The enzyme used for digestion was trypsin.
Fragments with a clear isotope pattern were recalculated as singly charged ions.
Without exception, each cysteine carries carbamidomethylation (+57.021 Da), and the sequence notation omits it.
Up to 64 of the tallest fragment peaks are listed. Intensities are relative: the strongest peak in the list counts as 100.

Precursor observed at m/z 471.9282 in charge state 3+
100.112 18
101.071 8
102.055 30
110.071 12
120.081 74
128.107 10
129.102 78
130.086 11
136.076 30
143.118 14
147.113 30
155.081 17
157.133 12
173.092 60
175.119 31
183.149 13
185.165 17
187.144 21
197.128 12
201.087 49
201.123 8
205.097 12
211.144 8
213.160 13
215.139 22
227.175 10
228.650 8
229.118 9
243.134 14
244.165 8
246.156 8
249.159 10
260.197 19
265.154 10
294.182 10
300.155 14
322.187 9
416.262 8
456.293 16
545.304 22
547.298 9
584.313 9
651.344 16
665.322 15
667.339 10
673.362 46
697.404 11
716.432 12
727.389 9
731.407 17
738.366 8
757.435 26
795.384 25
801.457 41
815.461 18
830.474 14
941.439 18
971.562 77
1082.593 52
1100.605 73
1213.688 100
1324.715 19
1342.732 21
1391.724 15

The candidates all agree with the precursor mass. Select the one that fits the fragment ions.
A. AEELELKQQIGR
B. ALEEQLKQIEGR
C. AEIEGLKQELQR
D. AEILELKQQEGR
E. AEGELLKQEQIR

Result: C, AEIEGLKQELQR. Matched b and y ion counts: 5 for A, 4 for B, 10 for C, 5 for D and 8 for E.

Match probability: 0.99
Identified fragments: {"Q immonium": 101.071, "E immonium": 102.055, "a2": 173.092, "y1": 175.119, "b2": 201.087, "internal EI-CO": 215.139, "internal EI": 243.134, "internal IEG": 300.155, "y3": 416.262, "y4": 545.304, "b10-H2O^2+": 547.298, "y5": 673.362, "y6": 801.457, "y8": 971.562, "y9-H2O": 1082.593, "y9": 1100.605, "y10": 1213.688, "y11-H2O": 1324.715, "y11": 1342.732}